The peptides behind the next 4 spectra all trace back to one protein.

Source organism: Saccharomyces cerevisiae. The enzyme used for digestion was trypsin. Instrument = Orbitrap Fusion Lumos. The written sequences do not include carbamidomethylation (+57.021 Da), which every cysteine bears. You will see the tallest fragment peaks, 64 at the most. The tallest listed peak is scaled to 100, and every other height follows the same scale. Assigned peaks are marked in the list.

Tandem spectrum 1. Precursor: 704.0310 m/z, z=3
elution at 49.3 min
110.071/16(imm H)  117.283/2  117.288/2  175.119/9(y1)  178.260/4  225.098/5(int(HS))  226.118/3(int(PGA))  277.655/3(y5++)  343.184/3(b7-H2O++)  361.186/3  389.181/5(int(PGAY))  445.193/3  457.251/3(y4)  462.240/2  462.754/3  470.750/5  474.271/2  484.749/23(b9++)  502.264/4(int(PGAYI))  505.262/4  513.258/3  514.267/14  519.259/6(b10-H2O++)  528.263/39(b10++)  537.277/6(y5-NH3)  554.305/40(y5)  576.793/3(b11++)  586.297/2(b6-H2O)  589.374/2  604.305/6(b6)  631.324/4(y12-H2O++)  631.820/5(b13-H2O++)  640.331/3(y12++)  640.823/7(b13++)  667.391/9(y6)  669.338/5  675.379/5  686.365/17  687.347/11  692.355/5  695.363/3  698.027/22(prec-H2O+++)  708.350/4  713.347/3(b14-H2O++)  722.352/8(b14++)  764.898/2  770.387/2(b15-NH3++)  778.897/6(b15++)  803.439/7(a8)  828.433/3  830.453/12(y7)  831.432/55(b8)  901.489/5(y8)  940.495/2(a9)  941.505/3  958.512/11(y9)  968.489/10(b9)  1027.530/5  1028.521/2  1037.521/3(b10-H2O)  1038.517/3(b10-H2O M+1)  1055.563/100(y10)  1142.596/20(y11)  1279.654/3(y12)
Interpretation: RGSTTTVQHSPGAYIPPNAR
Match probability: 0.99

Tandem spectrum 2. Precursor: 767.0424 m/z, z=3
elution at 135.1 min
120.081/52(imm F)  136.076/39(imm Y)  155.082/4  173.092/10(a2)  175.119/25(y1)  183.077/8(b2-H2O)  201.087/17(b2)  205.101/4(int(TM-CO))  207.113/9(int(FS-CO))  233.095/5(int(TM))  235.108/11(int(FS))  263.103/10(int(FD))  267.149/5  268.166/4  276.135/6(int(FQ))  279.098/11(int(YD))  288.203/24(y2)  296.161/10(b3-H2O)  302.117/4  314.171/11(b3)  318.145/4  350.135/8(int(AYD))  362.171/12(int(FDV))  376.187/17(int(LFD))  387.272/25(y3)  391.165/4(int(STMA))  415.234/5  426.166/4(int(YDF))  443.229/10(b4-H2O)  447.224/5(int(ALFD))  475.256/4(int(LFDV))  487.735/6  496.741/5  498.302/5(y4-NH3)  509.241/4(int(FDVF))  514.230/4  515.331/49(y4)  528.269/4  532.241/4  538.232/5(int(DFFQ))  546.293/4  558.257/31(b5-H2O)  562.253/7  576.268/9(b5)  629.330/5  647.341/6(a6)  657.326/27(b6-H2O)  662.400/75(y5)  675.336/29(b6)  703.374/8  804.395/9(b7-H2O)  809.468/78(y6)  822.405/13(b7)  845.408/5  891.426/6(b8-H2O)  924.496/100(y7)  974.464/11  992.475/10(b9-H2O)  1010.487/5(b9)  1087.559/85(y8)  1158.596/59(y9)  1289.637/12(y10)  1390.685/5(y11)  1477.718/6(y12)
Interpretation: EALFDVFSTMAYDFFQVLR
Match probability: 0.99

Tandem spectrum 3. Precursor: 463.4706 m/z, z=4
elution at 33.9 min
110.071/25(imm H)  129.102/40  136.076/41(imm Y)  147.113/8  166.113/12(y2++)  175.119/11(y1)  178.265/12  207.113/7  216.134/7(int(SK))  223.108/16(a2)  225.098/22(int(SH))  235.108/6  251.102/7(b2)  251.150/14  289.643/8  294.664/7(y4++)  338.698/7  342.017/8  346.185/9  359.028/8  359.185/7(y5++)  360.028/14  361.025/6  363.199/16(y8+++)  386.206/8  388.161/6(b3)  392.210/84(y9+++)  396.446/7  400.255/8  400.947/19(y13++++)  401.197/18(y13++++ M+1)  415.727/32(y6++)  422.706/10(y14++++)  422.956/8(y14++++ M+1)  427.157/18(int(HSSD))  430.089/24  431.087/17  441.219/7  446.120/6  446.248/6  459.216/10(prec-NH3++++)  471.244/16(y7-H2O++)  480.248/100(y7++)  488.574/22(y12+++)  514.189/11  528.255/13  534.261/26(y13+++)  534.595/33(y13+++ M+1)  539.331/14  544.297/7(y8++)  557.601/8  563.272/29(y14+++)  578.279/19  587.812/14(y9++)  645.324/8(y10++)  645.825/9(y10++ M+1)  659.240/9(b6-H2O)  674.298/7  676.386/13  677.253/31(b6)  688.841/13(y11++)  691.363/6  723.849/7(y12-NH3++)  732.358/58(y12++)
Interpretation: YSHSSDSKELEQERR
Match probability: 0.99

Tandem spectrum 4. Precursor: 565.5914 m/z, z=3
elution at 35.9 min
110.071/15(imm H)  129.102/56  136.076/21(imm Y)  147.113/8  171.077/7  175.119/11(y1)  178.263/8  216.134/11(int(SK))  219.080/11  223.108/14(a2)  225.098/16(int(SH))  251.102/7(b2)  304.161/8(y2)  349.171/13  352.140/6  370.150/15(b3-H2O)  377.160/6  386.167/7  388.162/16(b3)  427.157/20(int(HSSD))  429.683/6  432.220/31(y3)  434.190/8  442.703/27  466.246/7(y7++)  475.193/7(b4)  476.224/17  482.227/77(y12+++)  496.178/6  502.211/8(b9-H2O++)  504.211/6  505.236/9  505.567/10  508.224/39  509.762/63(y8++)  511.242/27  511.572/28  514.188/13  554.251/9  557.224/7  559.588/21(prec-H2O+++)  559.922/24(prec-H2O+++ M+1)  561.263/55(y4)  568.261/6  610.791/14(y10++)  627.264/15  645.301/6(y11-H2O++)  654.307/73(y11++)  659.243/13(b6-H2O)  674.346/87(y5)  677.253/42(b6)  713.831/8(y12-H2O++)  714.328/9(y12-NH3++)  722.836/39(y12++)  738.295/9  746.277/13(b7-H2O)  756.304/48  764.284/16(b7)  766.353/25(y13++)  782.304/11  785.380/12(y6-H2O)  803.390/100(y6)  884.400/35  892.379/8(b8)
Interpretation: YSHSSDSKELEQER
Match probability: 0.99

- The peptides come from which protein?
  Serine/threonine-protein kinase KSP1 (KSP1, P38691).

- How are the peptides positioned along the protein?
  EALFDVFSTMAYDFFQVLR (307-325), RGSTTTVQHSPGAYIPPNAR (622-641), YSHSSDSKELEQER (811-824), YSHSSDSKELEQERR (811-825).

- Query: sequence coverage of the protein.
  54 of 1029 residues covered (5%).